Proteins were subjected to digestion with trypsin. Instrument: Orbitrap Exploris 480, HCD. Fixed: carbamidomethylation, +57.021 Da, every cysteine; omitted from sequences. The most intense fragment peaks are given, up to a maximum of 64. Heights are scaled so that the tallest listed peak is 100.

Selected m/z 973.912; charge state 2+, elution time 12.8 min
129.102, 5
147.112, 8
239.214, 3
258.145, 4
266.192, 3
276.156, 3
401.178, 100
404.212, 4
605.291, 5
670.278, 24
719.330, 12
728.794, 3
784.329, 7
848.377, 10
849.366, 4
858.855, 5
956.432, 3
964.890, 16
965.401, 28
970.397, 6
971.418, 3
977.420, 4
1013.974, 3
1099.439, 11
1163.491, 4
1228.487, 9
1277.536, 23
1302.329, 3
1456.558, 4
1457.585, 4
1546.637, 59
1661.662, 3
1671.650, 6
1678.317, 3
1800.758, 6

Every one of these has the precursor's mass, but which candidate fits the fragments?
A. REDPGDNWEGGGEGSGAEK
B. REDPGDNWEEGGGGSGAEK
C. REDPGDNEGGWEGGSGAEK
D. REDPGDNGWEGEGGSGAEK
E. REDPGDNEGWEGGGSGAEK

The answer is B, REDPGDNWEEGGGGSGAEK.

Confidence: 99%
Peak identities:
* 129.102 = y1-18
* 147.112 = y1
* 258.145 = y2-18
* 276.156 = y2
* 401.178 = b3
* 404.212 = y4
* 605.291 = y7
* 670.278 = b6
* 719.330 = y9
* 728.794 = b14^2
* 784.329 = b7
* 848.377 = y10
* 964.890 = prec-18^2
* 965.401 = prec-17^2
* 970.397 = b8
* 977.420 = y11
* 1099.439 = b9
* 1163.491 = y12
* 1228.487 = b10
* 1277.536 = y13
* 1456.558 = b14
* 1546.637 = y16
* 1661.662 = y17
* 1671.650 = b17